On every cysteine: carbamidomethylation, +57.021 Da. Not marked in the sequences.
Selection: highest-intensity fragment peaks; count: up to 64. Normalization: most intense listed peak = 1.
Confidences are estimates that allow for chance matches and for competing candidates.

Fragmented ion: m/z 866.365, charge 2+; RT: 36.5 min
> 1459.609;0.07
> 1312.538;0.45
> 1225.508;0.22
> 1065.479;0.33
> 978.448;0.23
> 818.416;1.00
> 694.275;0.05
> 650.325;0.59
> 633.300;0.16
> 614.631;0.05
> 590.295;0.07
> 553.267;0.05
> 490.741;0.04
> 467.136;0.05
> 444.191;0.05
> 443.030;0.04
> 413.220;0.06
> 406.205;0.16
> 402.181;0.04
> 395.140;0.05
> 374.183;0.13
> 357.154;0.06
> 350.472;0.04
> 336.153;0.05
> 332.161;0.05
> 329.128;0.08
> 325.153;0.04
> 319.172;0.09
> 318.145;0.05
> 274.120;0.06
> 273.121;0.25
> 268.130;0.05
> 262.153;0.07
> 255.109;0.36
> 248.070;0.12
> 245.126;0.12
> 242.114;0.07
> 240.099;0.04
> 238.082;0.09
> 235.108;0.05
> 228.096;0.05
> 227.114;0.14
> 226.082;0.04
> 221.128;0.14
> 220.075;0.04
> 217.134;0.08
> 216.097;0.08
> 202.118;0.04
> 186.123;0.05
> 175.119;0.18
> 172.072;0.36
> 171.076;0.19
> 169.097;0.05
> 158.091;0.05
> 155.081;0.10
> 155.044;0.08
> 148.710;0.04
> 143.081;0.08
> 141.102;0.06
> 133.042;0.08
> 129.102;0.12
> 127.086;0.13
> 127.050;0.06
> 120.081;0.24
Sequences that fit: {"GNTFSCSCPAPFSGSR": 0.99}
Modifications: only the fixed ones; Molecular formula: C71H106N22O25S2; Monoisotopic mass: 1730.7141 Da; From protein: Factor VII-activating protease (Habp2, Q6L711); Stretches of unproven order: G1-N2, P9-A10, P11-F12
Interpreted peaks:
y8	818.416
y6	650.325
y12	1312.538
b3-H2O	255.109
b2	172.072
y10	1065.479
b3	273.121
immonium F	120.081
y9	978.448
y11	1225.508
y1	175.119
y4	406.205
y6-NH3	633.300
internal SC	248.070
a3	245.126
y3	319.172
internal NT	216.097
immonium C(cam)	133.042
b2-NH3	155.044
internal CPA	329.128
y2	262.153
y13	1459.609
internal PAPF	413.220
internal PA-CO	141.102
internal PA	169.097
internal PFS	332.161
internal FS	235.108
internal TFS-H2O	318.145
internal FSC	395.140
y1-NH3	158.091
internal TFS	336.153
internal SC-CO	220.075
b4-H2O	402.181

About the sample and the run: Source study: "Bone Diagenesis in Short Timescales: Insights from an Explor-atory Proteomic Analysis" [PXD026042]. Sampled organism(s): Rattus rattus. Conditions of this sample: material: limb bone; extract: acid-insoluble guanidine hydrochloride extract. Peptides were produced with trypsin as the protease. Spectrometer: Q Exactive HF.